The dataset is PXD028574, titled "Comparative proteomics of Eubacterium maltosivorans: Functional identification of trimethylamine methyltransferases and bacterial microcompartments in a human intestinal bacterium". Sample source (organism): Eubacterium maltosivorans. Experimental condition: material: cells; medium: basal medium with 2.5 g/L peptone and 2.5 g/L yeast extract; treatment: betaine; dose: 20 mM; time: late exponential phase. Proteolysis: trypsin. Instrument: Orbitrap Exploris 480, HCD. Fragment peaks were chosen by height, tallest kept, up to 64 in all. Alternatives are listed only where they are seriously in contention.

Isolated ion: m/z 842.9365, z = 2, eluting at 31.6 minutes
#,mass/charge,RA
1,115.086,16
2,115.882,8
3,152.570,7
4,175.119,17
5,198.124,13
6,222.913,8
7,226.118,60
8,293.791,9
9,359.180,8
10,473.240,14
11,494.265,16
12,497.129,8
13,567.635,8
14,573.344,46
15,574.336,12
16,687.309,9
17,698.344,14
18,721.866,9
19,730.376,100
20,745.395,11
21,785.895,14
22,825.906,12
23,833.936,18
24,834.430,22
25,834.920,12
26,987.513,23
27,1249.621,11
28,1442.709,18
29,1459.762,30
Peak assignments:
175.119: y1 +R
573.344: y4 +LRE
745.395: y6 +GD
987.513: y8 +EI
494.265: y8^2
1249.621: y10 +FD
1459.762: y12 +PI
730.376: y12^2
226.118: b2 +PQ
698.344: b6
1442.709: y12-17
721.866: y12-17^2
785.895: y13-17^2
198.124: a2
833.936: prec-18^2
834.430: prec-17^2
473.240: internal-PIFD
Top candidate: PQPIFDEIGDLRER
Match confidence: very likely
PTMs: none
Chemical formula: C74H117N21O24
Matched intensity: 79%
Bond coverage: 6 of 13
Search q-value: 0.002
Species: Eubacterium maltosivorans
Observed mass: 1683.858 Da
Residues the ladder does not order: P1-Q2, P3-I4, F5-D6, E7-I8, G9-D10, L11-E13